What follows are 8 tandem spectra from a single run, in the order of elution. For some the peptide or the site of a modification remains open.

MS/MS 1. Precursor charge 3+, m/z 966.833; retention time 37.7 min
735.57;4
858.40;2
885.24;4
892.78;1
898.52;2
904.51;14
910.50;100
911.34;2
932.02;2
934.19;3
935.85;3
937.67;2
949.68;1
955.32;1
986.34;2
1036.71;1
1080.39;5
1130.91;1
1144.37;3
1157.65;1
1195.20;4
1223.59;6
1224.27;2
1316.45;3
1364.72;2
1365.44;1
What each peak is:
- y14 2+, 735.57
- y17 2+, 885.24
- y18 2+, 935.85
- y21 2+, 1080.39
- y22 2+, 1144.37
- y24 2+, 1223.59
- y25 2+, 1316.45
- y27 3+, 934.19
- y26-H2O 3+ or y26-NH3 3+, 904.51
- y26 3+ or b9-H2O, 910.50
Proposed peptide: VAPWGTQSTTTPTTPSKPTTPSK(+57.02)PSTGK - 30%

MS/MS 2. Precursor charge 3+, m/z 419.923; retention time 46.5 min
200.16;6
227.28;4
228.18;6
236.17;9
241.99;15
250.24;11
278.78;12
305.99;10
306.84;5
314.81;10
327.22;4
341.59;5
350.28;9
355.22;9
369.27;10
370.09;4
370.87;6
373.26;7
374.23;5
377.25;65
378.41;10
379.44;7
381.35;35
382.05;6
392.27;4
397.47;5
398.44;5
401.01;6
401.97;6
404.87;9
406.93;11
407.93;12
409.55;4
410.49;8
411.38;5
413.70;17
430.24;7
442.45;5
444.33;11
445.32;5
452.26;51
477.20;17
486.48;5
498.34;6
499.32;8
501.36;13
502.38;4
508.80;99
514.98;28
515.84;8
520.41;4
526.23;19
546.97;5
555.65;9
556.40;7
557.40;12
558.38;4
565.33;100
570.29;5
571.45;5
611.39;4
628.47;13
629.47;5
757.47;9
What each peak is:
- y9 2+, 508.80
- y10 2+, 565.33
- y10 3+, 377.25
- b8 2+, 444.33
Proposed peptide: KIKDAFLAE(-18.01)LK - 80%

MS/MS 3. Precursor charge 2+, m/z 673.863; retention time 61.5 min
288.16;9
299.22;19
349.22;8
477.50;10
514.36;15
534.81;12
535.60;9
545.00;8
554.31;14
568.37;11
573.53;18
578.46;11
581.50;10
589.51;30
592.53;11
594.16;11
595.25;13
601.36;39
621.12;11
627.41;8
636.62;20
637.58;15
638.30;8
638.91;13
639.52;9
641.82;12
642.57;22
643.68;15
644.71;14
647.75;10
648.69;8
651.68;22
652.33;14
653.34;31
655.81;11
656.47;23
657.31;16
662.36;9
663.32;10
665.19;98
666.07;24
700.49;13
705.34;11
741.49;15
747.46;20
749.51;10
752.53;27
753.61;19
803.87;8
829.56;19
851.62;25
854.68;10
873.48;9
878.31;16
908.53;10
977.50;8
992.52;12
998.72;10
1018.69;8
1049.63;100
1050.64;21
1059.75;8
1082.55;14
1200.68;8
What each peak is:
- y4, 554.31
- y5, 653.34
- y6, 752.53
- y7, 851.62
- y8, 998.72
- y9 2+, 573.53
- b3, 349.22
- b5, 595.25
- b10, 1200.68
- p-H2O 2+, 665.19
Proposed peptide: SNFFVVVNH(+57.02)VK - 70%

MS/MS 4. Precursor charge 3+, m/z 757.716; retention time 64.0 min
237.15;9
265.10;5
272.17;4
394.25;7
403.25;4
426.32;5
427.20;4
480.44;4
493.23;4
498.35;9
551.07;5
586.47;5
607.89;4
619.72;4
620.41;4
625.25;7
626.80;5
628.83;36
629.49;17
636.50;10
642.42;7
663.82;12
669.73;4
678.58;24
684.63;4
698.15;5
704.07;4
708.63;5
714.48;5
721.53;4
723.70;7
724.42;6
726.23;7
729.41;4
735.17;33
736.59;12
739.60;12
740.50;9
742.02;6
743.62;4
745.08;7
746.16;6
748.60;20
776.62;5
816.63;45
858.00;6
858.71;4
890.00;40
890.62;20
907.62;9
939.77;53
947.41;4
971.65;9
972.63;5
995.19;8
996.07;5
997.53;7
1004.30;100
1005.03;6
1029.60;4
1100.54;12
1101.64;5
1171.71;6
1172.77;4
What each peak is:
- y3, 403.25
- y9, 1100.54
- y9 2+, 551.07
- y10 2+, 628.83
- y11 2+, 678.58
- y12 2+, 735.17
- y13 2+, 816.63
- y14 2+, 890.00
- y15 2+, 939.77
- y16 2+, 1004.30
- b2, 265.10
- b3, 394.25
- b4, 493.23
- b9, 1171.71
- b9 2+, 586.47
- b12 2+, 748.60
- y16-H2O 3+, 663.82
- b8-H2O, 997.53
- b12-H2O 2+, 739.60
- a2, 237.15
- y9 M+1, 1101.64
- b9 M+1, 1172.77
Proposed peptide: TYEVM(+15.99)YIVRPNIEEDAK(+57.02)K - 55% or TYEVM(+15.99)YIVRPNIEED(+57.02)AKK - 5% or TYEVM(+15.99)YIVRPNIEEDAKK(+57.02) - 5%
Too few site-determining ions to place the modification firmly.

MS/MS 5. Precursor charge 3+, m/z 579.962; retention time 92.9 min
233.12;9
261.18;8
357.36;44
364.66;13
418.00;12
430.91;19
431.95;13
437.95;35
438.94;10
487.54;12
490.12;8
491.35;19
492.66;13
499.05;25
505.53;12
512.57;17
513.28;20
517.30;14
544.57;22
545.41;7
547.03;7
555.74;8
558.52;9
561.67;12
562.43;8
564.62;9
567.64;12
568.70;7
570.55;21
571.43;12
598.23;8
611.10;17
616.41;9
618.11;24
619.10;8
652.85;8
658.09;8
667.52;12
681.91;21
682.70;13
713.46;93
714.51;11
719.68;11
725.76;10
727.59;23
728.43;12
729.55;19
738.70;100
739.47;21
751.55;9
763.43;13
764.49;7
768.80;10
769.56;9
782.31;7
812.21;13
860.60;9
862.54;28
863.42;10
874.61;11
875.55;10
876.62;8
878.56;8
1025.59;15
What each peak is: none
Proposed peptide: none found

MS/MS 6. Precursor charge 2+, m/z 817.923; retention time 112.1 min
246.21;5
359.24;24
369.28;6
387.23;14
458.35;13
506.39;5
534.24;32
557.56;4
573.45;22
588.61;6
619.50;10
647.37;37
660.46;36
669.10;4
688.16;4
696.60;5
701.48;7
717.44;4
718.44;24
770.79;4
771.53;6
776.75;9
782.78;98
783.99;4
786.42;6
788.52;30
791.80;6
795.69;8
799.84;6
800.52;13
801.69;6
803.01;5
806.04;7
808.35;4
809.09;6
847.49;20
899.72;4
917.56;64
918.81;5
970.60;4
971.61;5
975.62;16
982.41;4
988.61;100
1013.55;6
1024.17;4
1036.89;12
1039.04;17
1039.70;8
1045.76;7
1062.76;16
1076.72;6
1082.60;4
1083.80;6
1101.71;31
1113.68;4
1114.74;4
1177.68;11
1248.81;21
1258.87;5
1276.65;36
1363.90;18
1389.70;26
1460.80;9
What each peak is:
- y2, 246.21
- y4, 458.35
- y5, 573.45
- y6, 660.46
- y7, 788.52
- y8, 917.56
- y9, 988.61
- y10, 1101.71
- y11, 1248.81
- y12, 1363.90
- b3, 387.23
- b4, 534.24
- b5, 647.37
- b6, 718.44
- b7, 847.49
- b8, 975.62
- b9, 1062.76
- b10, 1177.68
- b11, 1276.65
- b12, 1389.70
- b13, 1460.80
- y7-NH3, 771.53
- y9-H2O, 970.60
- y9-NH3, 971.61
- y10-H2O, 1083.80
- b3-H2O, 369.28
- b6-NH3, 701.48
- a4, 506.39
- a5, 619.50
- a3 or y3, 359.24
- p-H2O 2+, 809.09
Proposed peptide: (+57.02)-ITDFLAEQSDVIAR - 75%

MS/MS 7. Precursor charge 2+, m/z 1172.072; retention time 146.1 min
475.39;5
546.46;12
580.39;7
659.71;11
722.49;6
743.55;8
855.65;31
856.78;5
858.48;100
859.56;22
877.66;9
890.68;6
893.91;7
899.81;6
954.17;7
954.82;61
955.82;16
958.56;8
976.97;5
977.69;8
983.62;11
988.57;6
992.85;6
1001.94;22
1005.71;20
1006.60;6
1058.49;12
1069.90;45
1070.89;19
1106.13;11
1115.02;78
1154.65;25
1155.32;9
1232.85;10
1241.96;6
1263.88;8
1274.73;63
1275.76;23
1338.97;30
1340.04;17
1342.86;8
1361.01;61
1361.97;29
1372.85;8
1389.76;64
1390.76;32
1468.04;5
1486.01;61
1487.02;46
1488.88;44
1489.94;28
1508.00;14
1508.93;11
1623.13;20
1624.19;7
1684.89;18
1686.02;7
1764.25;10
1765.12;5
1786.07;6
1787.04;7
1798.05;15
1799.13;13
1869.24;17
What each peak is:
- y5, 475.39
- y6, 546.46
- y7, 659.71
- y9, 855.65
- y10, 954.82
- y11, 1069.90
- y13, 1241.96
- y14, 1338.97
- y15, 1486.01
- y17, 1764.25
- y19 2+, 1001.94
- y20 2+, 1058.49
- y21 2+, 1115.02
- b5, 580.39
- b6, 743.55
- b7, 858.48
- b8, 1005.71
- b11, 1274.73
- b12, 1389.76
- b13, 1488.88
- b15, 1684.89
- b16, 1798.05
- b17, 1869.24
- y15-H2O, 1468.04
- y19-H2O 2+, 992.85
- b8-NH3, 988.57
- a8, 977.69
- y9 M+1, 856.78
- b7 M+1, 859.56
- y10 M+1, 955.82
- b8 M+1, 1006.60
- y11 M+1, 1070.89
- b11 M+1, 1275.76
- y14 M+1, 1340.04
- b12 M+1, 1390.76
- y15 M+1, 1487.02
- b13 M+1, 1489.94
- b15 M+1, 1686.02
- y17 M+1, 1765.12
- b16 M+1, 1799.13
Proposed peptide: DLLSEYDFPGDDVPVIAGSALK with a sodium ion in place of a proton (+21.982 Da); the site is not settled - 90%

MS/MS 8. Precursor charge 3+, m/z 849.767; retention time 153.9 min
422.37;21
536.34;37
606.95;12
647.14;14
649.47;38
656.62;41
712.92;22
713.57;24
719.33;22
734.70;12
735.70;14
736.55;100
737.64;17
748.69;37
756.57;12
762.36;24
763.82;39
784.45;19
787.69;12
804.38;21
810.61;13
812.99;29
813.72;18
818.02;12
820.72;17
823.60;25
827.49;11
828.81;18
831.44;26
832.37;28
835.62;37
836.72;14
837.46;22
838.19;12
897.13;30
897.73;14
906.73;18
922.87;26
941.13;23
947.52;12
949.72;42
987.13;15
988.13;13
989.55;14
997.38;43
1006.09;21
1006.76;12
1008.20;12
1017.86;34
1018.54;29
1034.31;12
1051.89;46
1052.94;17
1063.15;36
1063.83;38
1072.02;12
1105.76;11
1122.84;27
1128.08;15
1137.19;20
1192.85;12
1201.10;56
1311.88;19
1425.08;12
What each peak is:
- y3, 422.37
- y4, 536.34
- y5, 649.47
- y6, 736.55
- y7, 835.62
- y8, 922.87
- y9, 1051.89
- y10, 1122.84
- b11 2+, 606.95
- b12, 1311.88
- b12 2+, 656.62
- b13 2+, 712.92
- b14 2+, 748.69
- b15 2+, 812.99
- b18 2+, 949.72
- b19 2+, 1006.09
- b20 2+, 1063.15
- y10-NH3, 1105.76
- b17-H2O 2+, 897.13
- b19-H2O 2+, 997.38
- y6 M+1, 737.64
- y7 M+1, 836.72
- y9 M+1, 1052.94
Proposed peptide: FVEAQHSENLGVIAESVSLNFQK picked at isotope +1 - 80% or FVEAQHSEN(+0.98)LGVIAESVSLNFQK - 5%

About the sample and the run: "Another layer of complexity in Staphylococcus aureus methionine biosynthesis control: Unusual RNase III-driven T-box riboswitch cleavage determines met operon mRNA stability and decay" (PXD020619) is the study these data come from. Sampled organism(s): Staphylococcus aureus subsp. aureus str. Newman. The study examines how a T-box riboswitch and RNase III/RNase J-mediated RNA decay control the methionine biosynthesis operon metICFE-mdh in Staphylococcus aureus. For proteomics, bacteria grown in chemically defined medium without methionine were given methionine and sampled over time, both for label-free protein quantification and for protein half-life determination by a SILAC-style heavy/light arginine and lysine medium switch. Sample conditions: strain: Newman; material: cells; medium: chemically defined medium without methionine; treatment: methionine addition after methionine deprivation; dose: 10 mM methionine; time: 60 min after methionine addition; method: Orbitrap Elite, label-free. The protein sample was treated with trypsin for digestion. Fragmentation: CID. Expect fragment mass errors of up to 0.5 m/z.